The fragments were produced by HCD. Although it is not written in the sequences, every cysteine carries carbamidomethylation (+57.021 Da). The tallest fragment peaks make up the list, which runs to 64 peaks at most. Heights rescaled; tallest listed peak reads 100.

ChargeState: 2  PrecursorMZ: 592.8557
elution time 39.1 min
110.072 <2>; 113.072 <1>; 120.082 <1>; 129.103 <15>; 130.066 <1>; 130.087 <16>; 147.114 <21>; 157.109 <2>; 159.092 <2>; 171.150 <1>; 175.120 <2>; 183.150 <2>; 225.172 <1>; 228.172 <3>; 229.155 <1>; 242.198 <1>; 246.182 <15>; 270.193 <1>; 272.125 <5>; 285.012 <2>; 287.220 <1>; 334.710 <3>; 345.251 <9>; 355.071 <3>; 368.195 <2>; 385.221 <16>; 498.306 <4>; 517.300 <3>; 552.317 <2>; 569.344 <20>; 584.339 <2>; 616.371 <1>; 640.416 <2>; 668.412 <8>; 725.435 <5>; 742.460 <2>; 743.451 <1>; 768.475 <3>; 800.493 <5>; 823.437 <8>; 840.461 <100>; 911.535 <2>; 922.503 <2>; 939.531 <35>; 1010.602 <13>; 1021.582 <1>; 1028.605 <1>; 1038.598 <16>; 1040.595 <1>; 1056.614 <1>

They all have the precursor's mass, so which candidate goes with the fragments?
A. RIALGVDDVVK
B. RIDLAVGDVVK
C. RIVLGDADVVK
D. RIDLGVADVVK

Answer: B
b and y ions matched in the spectrum: 9 for A, 17 for B, 9 for C and 12 for D.

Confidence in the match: 99%
Peak assignments:
* 147.11 = y1
* 246.18 = y2
* 345.25 = y3
* 517.30 = y5
* 616.37 = y6
* 800.49 = y8
* 1028.61 = y10
* 270.19 = b2
* 385.22 = b3
* 498.31 = b4
* 569.34 = b5
* 668.41 = b6
* 334.71 = b6++
* 725.44 = b7
* 840.46 = b8
* 939.53 = b9
* 1038.60 = b10
* 129.10 = y1-H2O
* 130.09 = y1-NH3
* 228.17 = y2-H2O
* 229.16 = y2-NH3
* 1010.60 = y10-H2O
* 368.20 = b3-NH3
* 552.32 = b5-NH3
* 823.44 = b8-NH3
* 922.50 = b9-NH3
* 1021.58 = b10-NH3
* 242.20 = a2
* 640.42 = a6
* 911.54 = a9
* 584.34 = prec-NH3++
* 272.13 = internal VGD